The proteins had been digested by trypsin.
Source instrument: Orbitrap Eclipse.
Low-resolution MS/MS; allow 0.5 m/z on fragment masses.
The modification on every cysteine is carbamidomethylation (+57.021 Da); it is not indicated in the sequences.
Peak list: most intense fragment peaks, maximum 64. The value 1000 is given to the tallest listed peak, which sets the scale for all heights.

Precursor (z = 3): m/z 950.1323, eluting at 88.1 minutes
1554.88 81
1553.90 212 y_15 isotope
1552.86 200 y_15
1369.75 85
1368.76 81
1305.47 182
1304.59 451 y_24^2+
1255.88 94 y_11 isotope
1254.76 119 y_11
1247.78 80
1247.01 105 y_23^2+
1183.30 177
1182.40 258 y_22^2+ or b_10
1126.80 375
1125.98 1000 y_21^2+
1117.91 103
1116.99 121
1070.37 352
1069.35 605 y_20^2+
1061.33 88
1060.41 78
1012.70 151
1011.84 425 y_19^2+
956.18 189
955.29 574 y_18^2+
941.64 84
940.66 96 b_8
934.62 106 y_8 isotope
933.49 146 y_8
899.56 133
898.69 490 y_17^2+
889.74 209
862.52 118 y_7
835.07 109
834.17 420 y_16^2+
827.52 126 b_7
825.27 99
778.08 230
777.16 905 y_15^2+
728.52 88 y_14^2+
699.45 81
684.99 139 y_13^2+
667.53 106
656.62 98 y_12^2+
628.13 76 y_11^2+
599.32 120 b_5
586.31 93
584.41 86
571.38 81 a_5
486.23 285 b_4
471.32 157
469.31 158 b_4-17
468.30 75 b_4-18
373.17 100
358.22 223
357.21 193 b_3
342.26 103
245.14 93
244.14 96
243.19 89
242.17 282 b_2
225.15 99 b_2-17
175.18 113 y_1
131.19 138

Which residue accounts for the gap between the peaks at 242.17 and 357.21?
The interval measures 115.04 and matches aspartate (D), residue mass 115.03.

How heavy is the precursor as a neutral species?
Take the m/z, subtract 1.00728, multiply what remains by 3, and you get 2847.375 Da.

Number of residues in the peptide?
26 residues.

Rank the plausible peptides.
LQDEILDLLENPSGGPSHACGEVLER - 99%

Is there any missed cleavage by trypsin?
There are none.